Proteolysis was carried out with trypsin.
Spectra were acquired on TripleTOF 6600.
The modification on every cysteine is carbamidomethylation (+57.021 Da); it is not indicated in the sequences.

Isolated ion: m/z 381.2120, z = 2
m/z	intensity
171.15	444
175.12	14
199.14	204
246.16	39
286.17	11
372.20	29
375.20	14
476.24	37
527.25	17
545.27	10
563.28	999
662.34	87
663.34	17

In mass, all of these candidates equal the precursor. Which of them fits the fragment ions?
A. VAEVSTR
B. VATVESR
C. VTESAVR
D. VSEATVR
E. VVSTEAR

E = VVSTEAR.

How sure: near certain, 99%
Annotation:
* 563.28 = y5
* 171.15 = a2
* 199.14 = b2
* 662.34 = y6
* 246.16 = y2
* 476.24 = y4
* 372.20 = precursor-H2O²⁺
* 663.34 = y6 isotope
* 175.12 = y1
* 375.20 = y3
* 286.17 = b3
* 545.27 = y5-H2O